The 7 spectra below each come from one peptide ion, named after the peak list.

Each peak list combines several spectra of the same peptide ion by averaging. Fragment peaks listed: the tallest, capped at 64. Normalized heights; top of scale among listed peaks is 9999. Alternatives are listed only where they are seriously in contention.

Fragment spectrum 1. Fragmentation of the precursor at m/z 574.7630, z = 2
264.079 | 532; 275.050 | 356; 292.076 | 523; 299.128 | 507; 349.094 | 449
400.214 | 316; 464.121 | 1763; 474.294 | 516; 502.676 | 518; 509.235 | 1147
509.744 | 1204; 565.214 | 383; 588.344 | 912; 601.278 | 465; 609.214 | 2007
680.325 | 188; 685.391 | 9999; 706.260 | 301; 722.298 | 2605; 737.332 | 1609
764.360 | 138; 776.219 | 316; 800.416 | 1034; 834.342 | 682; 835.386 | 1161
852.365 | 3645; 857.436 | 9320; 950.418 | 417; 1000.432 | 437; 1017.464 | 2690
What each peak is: y4 474.294, y5 588.344, y6 685.391, y7 800.416, y8 857.436, y9 1017.464, y9^2 509.235, b2 292.076, b3 349.094, b4 464.121, y9-NH3 1000.432, a2 264.079, internal PNS 299.128, y9^2 isotope 509.744
Possible sequences:
#1 MC[+57.0215]GDPNSVLR (99%)

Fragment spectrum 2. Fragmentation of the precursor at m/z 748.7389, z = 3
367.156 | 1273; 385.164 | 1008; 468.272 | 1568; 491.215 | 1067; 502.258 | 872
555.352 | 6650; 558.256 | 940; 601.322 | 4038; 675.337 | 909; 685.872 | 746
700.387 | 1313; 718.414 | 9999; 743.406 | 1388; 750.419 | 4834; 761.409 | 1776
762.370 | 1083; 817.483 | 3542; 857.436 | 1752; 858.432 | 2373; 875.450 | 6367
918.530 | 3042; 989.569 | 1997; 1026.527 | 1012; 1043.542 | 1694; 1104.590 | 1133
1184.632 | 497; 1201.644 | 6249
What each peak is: y5 555.352, y6 718.414, y7 817.483, y8 918.530, y9 989.569, y10 1104.590, y11 1201.644, y11^2 601.322, b7 761.409, b8 875.450, b10 1043.542, b5-H2O 468.272, b7-H2O 743.406, b8-H2O 857.436, b8-NH3 858.432, internal PDAT 385.164, internal TFQN 491.215
Possible sequences:
#1 LSIATFQNPAPDATVYPLAVR (90%)

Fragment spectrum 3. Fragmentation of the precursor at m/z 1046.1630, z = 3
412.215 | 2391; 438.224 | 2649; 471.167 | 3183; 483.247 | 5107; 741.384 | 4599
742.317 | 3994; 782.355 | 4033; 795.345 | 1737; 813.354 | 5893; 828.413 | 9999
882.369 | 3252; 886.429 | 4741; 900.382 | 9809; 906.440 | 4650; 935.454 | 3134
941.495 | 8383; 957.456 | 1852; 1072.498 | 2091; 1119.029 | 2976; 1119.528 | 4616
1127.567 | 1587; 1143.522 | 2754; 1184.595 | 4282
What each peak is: y4 438.224, y7 741.384, y8 828.413, y9 941.495, y10 1127.567, y11 1184.595, y18^2 906.440, y23^2 1119.029, b7 742.317, b8 813.354, b9 900.382, b8-H2O 795.345, b9-H2O 882.369, internal PEED 471.167, y23^2 isotope 1119.528
Possible sequences:
#1 LSPEEDAASPAEAGPGAATETGWLSGFVYGAK (90%)

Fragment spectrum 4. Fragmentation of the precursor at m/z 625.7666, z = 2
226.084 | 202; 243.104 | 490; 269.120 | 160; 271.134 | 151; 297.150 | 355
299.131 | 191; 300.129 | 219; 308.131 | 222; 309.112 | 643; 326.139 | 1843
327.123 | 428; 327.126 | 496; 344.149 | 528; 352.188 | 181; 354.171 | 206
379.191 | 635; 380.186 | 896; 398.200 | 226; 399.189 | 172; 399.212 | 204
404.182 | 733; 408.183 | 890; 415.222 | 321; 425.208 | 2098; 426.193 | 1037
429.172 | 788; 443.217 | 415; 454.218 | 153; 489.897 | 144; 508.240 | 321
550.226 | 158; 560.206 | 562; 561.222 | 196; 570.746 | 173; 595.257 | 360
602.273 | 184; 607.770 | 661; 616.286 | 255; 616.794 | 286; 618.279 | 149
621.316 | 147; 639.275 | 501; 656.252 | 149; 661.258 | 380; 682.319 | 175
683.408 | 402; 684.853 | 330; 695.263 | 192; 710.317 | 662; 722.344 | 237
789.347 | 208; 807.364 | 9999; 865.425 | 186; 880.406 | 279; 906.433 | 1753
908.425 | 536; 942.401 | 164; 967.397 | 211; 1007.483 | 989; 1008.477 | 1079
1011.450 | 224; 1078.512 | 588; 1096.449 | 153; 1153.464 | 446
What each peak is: y4 595.257, y7 967.397, y8 1096.449, y9 1153.464, b6 656.252
Possible sequences:
#1 PGEGWEYC[+57.0215]PR (90%)

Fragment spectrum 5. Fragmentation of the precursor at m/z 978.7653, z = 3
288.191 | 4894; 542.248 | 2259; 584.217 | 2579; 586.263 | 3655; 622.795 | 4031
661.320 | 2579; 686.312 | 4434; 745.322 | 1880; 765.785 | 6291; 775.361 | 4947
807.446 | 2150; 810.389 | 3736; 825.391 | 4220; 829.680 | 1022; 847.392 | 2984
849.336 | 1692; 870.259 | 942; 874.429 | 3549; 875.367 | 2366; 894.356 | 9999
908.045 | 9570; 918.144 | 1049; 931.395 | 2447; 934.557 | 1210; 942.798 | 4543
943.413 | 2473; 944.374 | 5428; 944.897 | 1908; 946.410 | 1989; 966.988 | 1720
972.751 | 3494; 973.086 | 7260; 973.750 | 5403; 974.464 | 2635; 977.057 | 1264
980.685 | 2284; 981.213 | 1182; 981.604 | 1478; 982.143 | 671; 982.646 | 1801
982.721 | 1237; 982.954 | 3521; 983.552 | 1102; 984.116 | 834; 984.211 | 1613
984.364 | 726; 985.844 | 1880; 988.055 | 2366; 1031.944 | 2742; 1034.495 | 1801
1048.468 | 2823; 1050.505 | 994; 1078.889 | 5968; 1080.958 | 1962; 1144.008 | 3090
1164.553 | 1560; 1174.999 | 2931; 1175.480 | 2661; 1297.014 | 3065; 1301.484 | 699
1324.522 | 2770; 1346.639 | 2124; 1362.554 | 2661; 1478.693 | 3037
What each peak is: y2 288.191, y5 661.320, y6 775.361, y7 874.429, y9 1048.468, y12^2 686.312, y16^2 943.413, y19^2 1174.999, y21^2 1297.014, y22^3 908.045, b5 586.263, b14^2 894.356, precursor-H2O^3 972.751, precursor-NH3^3 973.086
Possible sequences:
#1 LVEEDNWYHFDDSHVSSVNEDEIR (90%)

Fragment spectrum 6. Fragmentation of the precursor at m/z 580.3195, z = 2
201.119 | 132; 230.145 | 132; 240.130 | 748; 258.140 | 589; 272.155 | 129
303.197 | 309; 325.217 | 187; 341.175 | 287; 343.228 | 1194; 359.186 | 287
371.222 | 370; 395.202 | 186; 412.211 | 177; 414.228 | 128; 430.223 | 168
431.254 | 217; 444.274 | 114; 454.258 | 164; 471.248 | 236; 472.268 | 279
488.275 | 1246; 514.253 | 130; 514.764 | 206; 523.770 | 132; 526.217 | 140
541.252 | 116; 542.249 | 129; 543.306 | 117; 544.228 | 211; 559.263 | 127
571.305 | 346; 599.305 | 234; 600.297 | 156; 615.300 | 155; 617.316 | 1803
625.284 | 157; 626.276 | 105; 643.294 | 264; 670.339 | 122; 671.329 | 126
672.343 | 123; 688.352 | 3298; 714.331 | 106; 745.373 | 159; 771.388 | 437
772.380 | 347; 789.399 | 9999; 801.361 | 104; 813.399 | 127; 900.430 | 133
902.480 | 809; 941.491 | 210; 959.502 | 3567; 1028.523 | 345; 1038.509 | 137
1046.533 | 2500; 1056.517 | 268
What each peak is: y3 303.197, y4 431.254, y5 488.275, y6 617.316, y7 688.352, y8 789.399, y8^2 395.202, y9 902.480, y10 959.502, y11 1046.533, y11^2 523.770, b2 201.119, b3 258.140, b4 371.222, b5 472.268, b6 543.306, b7 672.343, y4-NH3 414.228, y5-NH3 471.248, y6-H2O 599.305, y6-NH3 600.297, y7-H2O 670.339, y7-NH3 671.329, y8-H2O 771.388, y8-NH3 772.380, y10-H2O 941.491, y11-H2O 1028.523, y11-H2O^2 514.764, b3-H2O 240.130, b5-H2O 454.258, a3 230.145, a4 343.228, a5 444.274, precursor-H2O^2 571.305, internal GIT 272.155, internal SGIT 359.186
Possible sequences:
#1 LSGITAEGQGVK (99%)

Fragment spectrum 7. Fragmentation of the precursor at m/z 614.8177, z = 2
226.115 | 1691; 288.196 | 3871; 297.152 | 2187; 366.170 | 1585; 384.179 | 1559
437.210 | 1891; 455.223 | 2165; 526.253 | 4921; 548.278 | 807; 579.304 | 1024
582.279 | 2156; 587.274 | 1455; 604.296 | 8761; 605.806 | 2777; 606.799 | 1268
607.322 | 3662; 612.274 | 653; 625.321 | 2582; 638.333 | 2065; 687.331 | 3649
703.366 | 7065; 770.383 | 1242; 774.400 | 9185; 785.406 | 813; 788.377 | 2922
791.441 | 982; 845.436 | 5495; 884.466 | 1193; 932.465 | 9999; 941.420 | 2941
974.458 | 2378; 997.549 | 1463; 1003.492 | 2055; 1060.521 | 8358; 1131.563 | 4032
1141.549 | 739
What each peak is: y2 288.196, y6 604.296, y7 703.366, y8 774.400, y9 845.436, y10 932.465, y11 1003.492, y12 1060.521, y13 1131.563, b3 226.115, b4 297.152, b5 384.179, b6 455.223, b7 526.253, b8 625.321, b12 941.420, y6-NH3 587.274, b5-H2O 366.170, b6-H2O 437.210, precursor-H2O^2 605.806
Possible sequences:
#1 PAGASAAVGSGDLR (99%)

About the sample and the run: This one is from Zea mays. How were the ions fragmented? By CID.